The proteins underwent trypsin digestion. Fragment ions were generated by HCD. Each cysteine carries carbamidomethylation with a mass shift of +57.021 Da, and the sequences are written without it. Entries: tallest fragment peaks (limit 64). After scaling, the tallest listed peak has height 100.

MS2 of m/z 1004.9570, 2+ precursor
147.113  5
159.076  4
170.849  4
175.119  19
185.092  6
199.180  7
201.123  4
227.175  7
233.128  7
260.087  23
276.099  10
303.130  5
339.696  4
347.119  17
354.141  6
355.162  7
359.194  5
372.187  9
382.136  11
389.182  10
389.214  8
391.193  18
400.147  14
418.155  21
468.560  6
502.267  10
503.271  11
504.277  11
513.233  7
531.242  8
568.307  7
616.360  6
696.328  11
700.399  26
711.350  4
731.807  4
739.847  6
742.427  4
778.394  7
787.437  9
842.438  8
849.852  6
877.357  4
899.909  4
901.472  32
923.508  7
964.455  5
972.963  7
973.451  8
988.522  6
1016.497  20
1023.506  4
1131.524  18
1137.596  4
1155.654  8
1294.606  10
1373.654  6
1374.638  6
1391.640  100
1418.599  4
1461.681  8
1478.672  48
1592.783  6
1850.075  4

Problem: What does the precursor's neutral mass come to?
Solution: The m/z less the proton mass (1.00728), all multiplied by 2, is 2007.899 Da.

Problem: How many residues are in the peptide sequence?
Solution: Residue count: 19.

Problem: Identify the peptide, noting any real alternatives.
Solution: ASSGDISPYDN[Deamidated]NSPVLSER, 98%

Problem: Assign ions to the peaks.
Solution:
159.08 → b2
175.12 → y1
185.09 → int SP
201.12 → int IS
260.09 → int SGD
303.13 → b4
347.12 → int SSGD
391.19 → y3
400.15 → b5-H2O
418.16 → b5
504.28 → y4
513.23 → b6-H2O
531.24 → b6
696.33 → y12++
700.40 → y6
739.85 → y13++
787.44 → y7
901.47 → y8
1016.50 → y9
1131.52 → y10
1391.64 → y12
1478.67 → y13

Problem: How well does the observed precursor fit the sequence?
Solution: The calculated m/z comes out at 1004.9583, for an error of -1.3 ppm.